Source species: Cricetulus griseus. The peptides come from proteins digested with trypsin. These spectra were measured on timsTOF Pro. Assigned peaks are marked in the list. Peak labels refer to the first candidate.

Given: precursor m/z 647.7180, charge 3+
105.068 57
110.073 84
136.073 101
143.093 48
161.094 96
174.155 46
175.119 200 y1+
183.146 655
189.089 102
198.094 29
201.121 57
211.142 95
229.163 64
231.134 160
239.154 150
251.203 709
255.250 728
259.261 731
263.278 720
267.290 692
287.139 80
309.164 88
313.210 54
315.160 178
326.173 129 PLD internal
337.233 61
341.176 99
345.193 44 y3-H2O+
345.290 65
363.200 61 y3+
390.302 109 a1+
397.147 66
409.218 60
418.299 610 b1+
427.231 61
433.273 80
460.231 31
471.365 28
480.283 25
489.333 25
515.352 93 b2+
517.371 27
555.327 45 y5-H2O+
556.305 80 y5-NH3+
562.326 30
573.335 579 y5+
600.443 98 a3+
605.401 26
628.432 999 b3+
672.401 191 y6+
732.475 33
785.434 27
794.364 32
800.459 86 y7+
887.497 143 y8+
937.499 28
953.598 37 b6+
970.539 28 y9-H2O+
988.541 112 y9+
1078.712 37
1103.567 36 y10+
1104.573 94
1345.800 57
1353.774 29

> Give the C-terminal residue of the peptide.
Arginine [R].

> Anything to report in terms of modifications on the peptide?
Yes, the following: a TMTpro tag on the N-terminus.

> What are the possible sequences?
1. [TMTpro]-IPLPLDTSQVPISTR	99%

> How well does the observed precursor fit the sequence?
Since the calculated m/z is 647.7162, the error works out to +2.8 ppm.

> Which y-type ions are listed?
y1, y3, y5, y6, y7, y8, y9 and y10.